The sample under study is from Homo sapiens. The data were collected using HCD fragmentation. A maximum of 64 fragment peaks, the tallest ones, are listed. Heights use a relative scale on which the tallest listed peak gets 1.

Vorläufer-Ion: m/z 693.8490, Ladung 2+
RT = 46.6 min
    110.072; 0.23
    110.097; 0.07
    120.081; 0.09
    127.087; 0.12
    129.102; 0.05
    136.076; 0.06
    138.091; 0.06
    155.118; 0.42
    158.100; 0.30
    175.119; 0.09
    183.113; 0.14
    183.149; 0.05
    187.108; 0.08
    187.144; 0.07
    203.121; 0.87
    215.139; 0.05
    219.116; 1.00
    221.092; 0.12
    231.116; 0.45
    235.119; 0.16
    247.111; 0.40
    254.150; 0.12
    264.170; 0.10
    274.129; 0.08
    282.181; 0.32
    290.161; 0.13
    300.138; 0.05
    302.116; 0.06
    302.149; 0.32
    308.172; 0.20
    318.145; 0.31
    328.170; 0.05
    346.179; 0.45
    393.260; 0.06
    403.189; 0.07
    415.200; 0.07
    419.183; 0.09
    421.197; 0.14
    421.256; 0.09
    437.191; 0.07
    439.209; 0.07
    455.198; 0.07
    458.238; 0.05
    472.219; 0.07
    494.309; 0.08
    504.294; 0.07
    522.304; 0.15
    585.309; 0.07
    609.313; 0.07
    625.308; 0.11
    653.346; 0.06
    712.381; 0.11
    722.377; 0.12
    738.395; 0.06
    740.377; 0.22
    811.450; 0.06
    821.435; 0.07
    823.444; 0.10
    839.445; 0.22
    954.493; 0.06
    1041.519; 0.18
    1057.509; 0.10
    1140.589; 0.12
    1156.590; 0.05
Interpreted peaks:
* 302.149 = y2
* 439.209 = y3
* 609.313 = y5
* 823.444 = y7
* 954.493 = y8
* 1041.519 = y9
* 1140.589 = y10
* 247.111 = b2
* 346.179 = b3
* 421.197 = y3-H2O
* 183.113 = b2-CH4SO
* 282.181 = b3-CH4SO
* 328.170 = b3-H2O
* 415.200 = b4-H2O
* 219.116 = a2
* 300.138 = VSM-H2O internal
* 308.172 = GLH internal
* 318.145 = VSM internal
* 421.256 = LGLH internal
* 110.072 = imm(H)
Top hit: M[Oxidation]VVSMTLGLHPW
Confidence in the match: 99%
Modified residues: oxidation on M1
Mass error: -0.1 ppm
Intensity explained: 44%
Protein: Beta-Ala-His dipeptidase (CNDP1, Q96KN2)